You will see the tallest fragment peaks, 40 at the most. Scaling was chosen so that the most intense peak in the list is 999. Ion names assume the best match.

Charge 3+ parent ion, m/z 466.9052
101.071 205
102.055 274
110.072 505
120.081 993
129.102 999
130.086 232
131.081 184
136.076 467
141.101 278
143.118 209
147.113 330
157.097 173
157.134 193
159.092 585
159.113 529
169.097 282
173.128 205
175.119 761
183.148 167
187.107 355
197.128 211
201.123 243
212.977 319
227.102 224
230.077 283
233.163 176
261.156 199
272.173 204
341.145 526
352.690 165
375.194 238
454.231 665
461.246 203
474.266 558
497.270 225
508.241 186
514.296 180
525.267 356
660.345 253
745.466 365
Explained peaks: y(1) at 147.113; y(2) at 261.156; y(2) 2+ at 131.081; y(3) at 375.194; y(4) at 474.266; y(5) at 660.345; b(2) at 227.102; b(3) at 341.145; b(4) at 454.231; b(5) at 525.267; y(1)-H2O at 129.102; y(1)-NH3 at 130.086; b(5)-NH3 at 508.241; a(5) at 497.270; imm E at 102.055; imm W at 159.092
Proposed sequence: PENLAVDWVNNK, probability 99%
PTMs: none; Monoisotopic mass: 1397.6939 Da; Matched intensity: 44%; Backbone bonds with an ion: 9 of 11; Source protein: Low-density lipoprotein receptor-related protein 2 (LRP2, F1N6H1); Location: 470-481; Taxon: Bos taurus; Measured neutral mass: 1397.694 Da; Cleavage: one end was not made by the enzyme

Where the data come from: The biological source of the sample is Bos taurus. Experimental condition: strain: German Holstein; material: kidney cortex and medulla; medium: total mixed ration, 15% crude protein. Proteolysis: trypsin. The peptides were measured on Q Exactive HF.